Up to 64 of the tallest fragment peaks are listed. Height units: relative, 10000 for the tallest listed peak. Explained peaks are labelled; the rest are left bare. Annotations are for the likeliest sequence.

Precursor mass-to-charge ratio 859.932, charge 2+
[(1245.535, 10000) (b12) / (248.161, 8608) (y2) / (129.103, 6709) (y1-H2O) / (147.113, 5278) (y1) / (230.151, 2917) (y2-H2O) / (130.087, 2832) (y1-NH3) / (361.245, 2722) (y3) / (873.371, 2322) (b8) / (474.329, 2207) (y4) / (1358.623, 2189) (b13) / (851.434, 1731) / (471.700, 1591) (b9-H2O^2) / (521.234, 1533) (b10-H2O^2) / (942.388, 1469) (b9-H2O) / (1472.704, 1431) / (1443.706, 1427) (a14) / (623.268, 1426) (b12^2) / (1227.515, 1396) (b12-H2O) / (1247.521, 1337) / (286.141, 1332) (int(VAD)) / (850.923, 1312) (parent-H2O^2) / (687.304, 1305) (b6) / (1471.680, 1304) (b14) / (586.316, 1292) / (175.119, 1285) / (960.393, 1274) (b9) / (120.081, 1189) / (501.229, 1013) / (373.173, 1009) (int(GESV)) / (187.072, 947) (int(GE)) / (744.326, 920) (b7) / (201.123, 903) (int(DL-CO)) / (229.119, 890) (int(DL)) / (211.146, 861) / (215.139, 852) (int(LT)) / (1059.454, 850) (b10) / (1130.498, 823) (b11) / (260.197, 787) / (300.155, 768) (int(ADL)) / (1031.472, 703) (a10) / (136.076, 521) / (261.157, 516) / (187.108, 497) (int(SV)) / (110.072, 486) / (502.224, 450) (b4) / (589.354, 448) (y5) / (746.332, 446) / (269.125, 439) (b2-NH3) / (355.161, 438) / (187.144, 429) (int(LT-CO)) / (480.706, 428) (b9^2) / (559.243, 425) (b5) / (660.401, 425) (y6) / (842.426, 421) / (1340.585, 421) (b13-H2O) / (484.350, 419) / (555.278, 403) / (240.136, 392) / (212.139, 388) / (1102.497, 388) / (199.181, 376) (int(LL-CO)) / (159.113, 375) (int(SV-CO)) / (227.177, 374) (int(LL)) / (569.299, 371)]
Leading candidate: ERESGQGESVADLLTK 0.99
Modified residues: none
Elemental formula: C70H119N21O29
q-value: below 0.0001
Protein: MIF4G domain-containing protein (NCU07868, U9WGE0)
Organism: Neurospora crassa
Residues the ladder does not order: E1-S4

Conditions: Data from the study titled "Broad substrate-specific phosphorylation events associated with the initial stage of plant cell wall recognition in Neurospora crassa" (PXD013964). Species sampled: Neurospora crassa. The sample: strain: FGSC 2489; genotype: wild type; medium: Vogel's salts, pre-grown on 2% sucrose; treatment: D-galacturonic acid + L-rhamnose; dose: 1 mM each; time: 2 minute. Digestion was done with trypsin. The experiment used Q Exactive as its mass spectrometer.